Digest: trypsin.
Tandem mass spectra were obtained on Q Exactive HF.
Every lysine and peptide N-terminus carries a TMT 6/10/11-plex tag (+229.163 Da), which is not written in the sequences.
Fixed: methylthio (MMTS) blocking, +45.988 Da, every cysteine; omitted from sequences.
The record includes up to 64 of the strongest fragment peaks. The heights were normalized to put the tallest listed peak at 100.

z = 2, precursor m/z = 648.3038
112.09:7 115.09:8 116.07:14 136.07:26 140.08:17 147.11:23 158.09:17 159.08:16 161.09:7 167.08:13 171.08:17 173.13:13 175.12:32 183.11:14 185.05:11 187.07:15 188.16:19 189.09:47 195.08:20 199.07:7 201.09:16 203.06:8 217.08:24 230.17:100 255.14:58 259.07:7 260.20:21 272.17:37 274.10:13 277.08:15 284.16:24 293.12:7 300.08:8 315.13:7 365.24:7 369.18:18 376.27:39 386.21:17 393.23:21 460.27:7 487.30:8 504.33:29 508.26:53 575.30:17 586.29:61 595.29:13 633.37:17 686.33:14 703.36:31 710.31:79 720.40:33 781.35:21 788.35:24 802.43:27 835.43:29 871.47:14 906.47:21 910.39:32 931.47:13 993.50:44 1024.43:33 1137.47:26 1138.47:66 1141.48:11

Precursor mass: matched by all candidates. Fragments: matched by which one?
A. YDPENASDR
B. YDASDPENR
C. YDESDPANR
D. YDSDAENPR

Answer: D
b and y ions matched: 4 for A, 5 for B, 4 for C and 12 for D.

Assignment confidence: 0.99
Fragment annotation: 112.09 (imm(R-17)); 136.07 (imm(Y)); 158.09 (y1-17); 175.12 (y1); 230.17 (whole tag); 255.14 (y2-17); 272.17 (y2); 274.10 (int SDA); 315.13 (int AEN); 365.24 (a1); 369.18 (y3-17); 386.21 (y3); 393.23 (b1); 508.26 (b2); 586.29 (y5); 595.29 (b3); 710.31 (b4); 781.35 (b5); 788.35 (y7); 910.39 (b6); 1024.43 (b7)